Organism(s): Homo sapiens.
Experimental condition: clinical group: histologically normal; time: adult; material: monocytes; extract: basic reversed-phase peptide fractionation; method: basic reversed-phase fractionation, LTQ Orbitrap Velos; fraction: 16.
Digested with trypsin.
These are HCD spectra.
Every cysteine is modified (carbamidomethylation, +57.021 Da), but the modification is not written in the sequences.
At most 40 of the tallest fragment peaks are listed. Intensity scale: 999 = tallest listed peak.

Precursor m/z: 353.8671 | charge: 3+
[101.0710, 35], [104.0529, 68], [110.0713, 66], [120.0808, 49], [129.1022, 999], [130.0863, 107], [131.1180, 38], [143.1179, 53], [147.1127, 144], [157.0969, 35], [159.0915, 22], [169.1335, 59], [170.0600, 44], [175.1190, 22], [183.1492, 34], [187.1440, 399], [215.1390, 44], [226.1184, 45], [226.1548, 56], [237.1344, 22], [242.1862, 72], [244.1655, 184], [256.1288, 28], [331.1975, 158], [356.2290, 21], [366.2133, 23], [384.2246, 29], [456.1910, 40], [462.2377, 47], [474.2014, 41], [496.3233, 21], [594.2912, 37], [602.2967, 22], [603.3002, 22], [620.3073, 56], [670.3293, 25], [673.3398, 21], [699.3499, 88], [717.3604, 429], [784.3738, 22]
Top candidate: TLKPGTMSPK (prob. 99%)
PTMs: none; Formula: C46H82N12O14S; Error: +0.1 ppm; Backbone bonds with an ion: 7 of 9; Organism: Homo sapiens; Stretches of unproven order: T1-L2, G5-T6
Peak annotations:
[101.0710, 35] [?], [104.0529, 68] [imm. M], [110.0713, 66] [?], [120.0808, 49] [?], [129.1022, 999] [y1-H2O], [130.0863, 107] [y1-NH3], [131.1180, 38] [?], [143.1179, 53] [?], [147.1127, 144] [y1], [157.0969, 35] [y3-H2O++], [159.0915, 22] [?], [169.1335, 59] [?], [170.0600, 44] [?], [175.1190, 22] [?], [183.1492, 34] [?], [187.1440, 399] [a2], [215.1390, 44] [b2], [226.1184, 45] [?], [226.1548, 56] [y2-H2O], [237.1344, 22] [?], [242.1862, 72] [LK internal], [244.1655, 184] [y2], [256.1288, 28] [PGT internal], [331.1975, 158] [y3], [356.2290, 21] [?], [366.2133, 23] [?], [384.2246, 29] [KPGT internal], [456.1910, 40] [?], [462.2377, 47] [y4], [474.2014, 41] [PGTMS internal], [496.3233, 21] [?], [594.2912, 37] [?], [602.2967, 22] [y6-H2O], [603.3002, 22] [?], [620.3073, 56] [y6], [670.3293, 25] [?], [673.3398, 21] [?], [699.3499, 88] [y7-H2O], [717.3604, 429] [y7], [784.3738, 22] [?]